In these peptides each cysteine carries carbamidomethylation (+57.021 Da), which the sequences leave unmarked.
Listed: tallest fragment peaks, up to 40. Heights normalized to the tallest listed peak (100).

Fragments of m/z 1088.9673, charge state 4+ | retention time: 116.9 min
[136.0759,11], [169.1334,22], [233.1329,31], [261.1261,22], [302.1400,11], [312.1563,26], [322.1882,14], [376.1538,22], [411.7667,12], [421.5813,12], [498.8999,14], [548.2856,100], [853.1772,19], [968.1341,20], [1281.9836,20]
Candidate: M(ox)LDITFDSFEHDGTTYPVDYATFENDYEDNKDPEFR - 0.60
Precursor neutral mass: 4351.840 Da
Assignments: 136.0759 [imm Y], 233.1329 [a2], 261.1261 [b2], 312.1563 [b3-CH4SO], 322.1882 [y2], 376.1538 [b3], 548.2856 [y4]

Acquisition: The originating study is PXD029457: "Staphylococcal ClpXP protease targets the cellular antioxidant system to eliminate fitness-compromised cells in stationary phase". Organism of origin: Staphylococcus aureus. The digest was prepared with trypsin. The experiment used Orbitrap Fusion Lumos as its mass spectrometer.